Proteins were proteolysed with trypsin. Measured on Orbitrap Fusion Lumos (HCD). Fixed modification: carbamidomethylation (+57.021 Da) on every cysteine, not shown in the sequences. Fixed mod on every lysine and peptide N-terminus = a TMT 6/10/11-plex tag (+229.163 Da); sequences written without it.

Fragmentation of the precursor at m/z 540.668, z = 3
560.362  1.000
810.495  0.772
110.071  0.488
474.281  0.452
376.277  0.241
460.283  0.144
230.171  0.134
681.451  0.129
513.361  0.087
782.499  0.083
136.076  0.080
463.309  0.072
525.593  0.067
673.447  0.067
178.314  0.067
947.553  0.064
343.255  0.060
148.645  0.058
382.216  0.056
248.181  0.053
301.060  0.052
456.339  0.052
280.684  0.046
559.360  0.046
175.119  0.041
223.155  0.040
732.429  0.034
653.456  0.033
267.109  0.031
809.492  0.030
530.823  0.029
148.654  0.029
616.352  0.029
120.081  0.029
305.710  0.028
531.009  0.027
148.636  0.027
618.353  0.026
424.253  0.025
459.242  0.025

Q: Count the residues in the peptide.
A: 11 residues.

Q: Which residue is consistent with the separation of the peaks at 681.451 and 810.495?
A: The gap equals 129.044 and corresponds to glutamate (E), which has a residue mass of 129.043.

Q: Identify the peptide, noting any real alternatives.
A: LLGPAEHIPSK
Assignment confidence: 0.99
Next best: none close

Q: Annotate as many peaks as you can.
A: imm H = 110.071, y2-H2O++ = 223.155, cleaved tag = 230.171, internal EH = 267.109, y3++ = 280.684, b1 = 343.255, y1 = 376.277, b2 = 456.339, y2 = 463.309, b7++ = 474.281, b3 = 513.361, b8++ = 530.823, y3 = 560.362, a5 = 653.456, y4 = 673.447, b5 = 681.451, a6 = 782.499, b6 = 810.495, b7 = 947.553

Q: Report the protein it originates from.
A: Ribosomal protein L25/Gln-tRNA synthetase, anti-codon-binding domain-containing protein (MUD21.12, Q9FKZ4), residues 186 to 196 (other genes whose proteins hold it: 1).

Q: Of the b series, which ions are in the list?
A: b1, b2, b3, b5, b6, b7 and b8.

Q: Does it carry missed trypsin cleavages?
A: No missed cleavages.

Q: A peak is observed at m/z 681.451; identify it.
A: It is b5 at m/z 681.451: the first 5 residues (LLGPA), charge 1+.